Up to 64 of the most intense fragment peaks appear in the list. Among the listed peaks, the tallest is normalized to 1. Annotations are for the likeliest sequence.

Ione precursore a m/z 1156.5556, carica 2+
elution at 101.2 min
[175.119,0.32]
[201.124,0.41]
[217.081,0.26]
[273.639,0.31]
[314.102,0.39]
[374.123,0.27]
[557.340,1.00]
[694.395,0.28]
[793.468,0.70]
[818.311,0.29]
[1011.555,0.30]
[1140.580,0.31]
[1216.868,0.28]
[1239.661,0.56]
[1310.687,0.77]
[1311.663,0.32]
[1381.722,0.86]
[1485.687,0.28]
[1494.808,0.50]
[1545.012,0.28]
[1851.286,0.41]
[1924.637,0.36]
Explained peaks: 175.119 y1, 557.340 y5, 694.395 y6, 793.468 y7, 1140.580 y9, 1310.687 y11, 1381.722 y12, 1494.808 y13, 818.311 b7, 201.124 a2, 217.081 int. DT, 374.123 int. DEE
Candidate peptides:
1) DIDTDEELAAVEW(diox)VHPTAIR, 90%
Share of listed intensity explained: 63%
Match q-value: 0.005
Source protein: NUDIX domain-containing protein (JK351_12485, A0A8T5C3S2)
Position in protein: 95-114
Protein's organism: Haloferax volcanii
Order taken from the database: D1-E7, A10-V11, E12-W13, P16-I19

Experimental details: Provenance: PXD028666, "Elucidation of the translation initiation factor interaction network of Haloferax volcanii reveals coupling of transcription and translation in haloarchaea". The sample originates from Haloferax volcanii. Experimental condition: material: cytoplasmic extract, nickel affinity eluate; extract: His6-tag co-affinity isolation, tryptic digest. Proteins were subjected to digestion with trypsin. The measurements used LTQ Orbitrap Velos as the mass spectrometer and HCD for fragmentation.